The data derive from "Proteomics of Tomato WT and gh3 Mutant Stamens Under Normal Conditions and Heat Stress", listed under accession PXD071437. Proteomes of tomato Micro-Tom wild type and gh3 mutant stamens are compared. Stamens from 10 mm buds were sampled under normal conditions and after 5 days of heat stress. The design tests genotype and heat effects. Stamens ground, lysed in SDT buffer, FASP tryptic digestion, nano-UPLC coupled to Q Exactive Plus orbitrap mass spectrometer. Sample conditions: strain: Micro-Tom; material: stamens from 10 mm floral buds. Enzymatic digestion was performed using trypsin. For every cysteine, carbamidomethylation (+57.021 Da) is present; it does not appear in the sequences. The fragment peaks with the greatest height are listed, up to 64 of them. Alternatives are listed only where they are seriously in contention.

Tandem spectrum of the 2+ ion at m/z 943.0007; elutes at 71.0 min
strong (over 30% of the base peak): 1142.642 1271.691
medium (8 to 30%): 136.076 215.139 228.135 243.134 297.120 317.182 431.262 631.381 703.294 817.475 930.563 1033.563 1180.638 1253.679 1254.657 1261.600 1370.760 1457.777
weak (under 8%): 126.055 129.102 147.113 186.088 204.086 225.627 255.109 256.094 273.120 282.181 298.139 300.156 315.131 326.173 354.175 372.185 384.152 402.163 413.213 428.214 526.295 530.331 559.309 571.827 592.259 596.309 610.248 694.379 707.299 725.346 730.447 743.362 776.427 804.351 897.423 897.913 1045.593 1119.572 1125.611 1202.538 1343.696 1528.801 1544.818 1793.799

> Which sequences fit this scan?
LEGQSVEPDLSVTVNGLK
Estimated confidence: 99%

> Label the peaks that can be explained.
129.102 [y1-H2O], 147.113 [y1], 186.088 [int GQ], 215.139 [a2], 243.134 [b2], 255.109 [int GQS-H2O], 273.120 [int GQS], 297.120 [int EGQ-H2O], 300.156 [b3], 315.131 [int EGQ], 326.173 [int VEP], 402.163 [int EGQS], 428.214 [b4], 431.262 [y4], 530.331 [y5], 571.827 [y11++], 596.309 [b6-H2O], 631.381 [y6], 725.346 [b7-H2O], 730.447 [y7], 743.362 [b7], 817.475 [y8], 930.563 [y9], 1045.593 [y10], 1125.611 [y11-NH3], 1142.642 [y11], 1253.679 [y12-H2O], 1254.657 [y12-NH3], 1271.691 [y12], 1370.760 [y13], 1457.777 [y14]

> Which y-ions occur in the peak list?
y1, y4, y5, y6, y7, y8, y9, y10, y11, y12, y13 and y14.

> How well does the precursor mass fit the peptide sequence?
A theoretical m/z of 942.9993 puts the error at +1.5 ppm.

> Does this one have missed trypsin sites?
No missed cleavages.

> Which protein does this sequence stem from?
dihydropyrimidine dehydrogenase (NADP(+)) (PYD1A, Q8H6B5), residues 45 to 62.